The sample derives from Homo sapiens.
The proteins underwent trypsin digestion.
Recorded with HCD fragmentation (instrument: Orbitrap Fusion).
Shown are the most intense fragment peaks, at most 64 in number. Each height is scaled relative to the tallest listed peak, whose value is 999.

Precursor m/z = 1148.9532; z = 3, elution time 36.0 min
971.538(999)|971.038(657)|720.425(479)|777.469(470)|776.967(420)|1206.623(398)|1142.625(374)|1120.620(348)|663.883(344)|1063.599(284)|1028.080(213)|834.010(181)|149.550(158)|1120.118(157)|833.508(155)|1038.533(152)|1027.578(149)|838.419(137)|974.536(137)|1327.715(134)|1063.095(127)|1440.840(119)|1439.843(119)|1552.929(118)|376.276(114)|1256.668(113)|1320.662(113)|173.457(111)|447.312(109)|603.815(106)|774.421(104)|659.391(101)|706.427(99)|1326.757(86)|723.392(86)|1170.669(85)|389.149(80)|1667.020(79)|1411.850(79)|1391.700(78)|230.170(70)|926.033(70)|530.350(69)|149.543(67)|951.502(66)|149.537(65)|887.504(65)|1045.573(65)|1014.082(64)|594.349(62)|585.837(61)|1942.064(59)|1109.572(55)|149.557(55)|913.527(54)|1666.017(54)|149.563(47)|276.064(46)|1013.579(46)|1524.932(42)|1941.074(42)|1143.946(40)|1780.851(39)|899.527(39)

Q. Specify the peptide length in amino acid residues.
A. 28 amino acid residues.

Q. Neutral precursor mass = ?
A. Neutral mass: 3443.838 Da; formula: (m/z − 1.00728) × 3.

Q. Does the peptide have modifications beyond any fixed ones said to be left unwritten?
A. Yes. Modification list: a TMT 6/10/11-plex tag on the N-terminus, carbamidomethylation on C15, oxidation on M26 and a TMT 6/10/11-plex tag on K28.

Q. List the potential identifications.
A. [TMT6plex]-LGRPTLSSEVGIIIC[Carbamidomethyl]DIANPASLDEM[Oxidation]AK[TMT6plex]
Conf.: 99%

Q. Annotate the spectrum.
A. 376.276 y1, 447.312 y2, 594.349 y3, 723.392 y4, 838.419 y5, 951.502 y6, 1038.533 y7, 1109.572 y8, 1206.623 y9, 603.815 y9++, 1320.662 y10, 1391.700 y11, 1170.669 b9, 585.837 b9++, 1326.757 b11, 663.883 b11++, 1439.843 b12, 720.425 b12++, 1552.929 b13, 776.967 b13++, 1666.017 b14, 833.508 b14++, 913.527 b15++, 1941.074 b16, 971.038 b16++, 1027.578 b17++, 1063.095 b18++, 1120.118 b19++, 530.350 y3-CH4SO, 659.391 y4-CH4SO, 774.421 y5-CH4SO, 887.504 y6-CH4SO, 974.536 y7-CH4SO, 1045.573 y8-CH4SO, 1142.625 y9-CH4SO, 1256.668 y10-CH4SO, 1411.850 a12, 1524.932 a13, 276.064 int C[Carbamidomethyl]D, 389.149 int IC[Carbamidomethyl]D, 230.170 tag ion, 777.469 b13++ M+1, 834.010 b14++ M+1, 971.538 b16++ M+1, 1028.080 b17++ M+1, 1063.599 b18++ M+1, 1120.620 b19++ M+1, 1440.840 b12 M+1, 1667.020 b14 M+1, 1942.064 b16 M+1

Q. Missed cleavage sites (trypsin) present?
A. None.

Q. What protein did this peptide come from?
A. Saccharopine dehydrogenase-like oxidoreductase (SCCPDH, Q8NBX0), residues 63 to 90.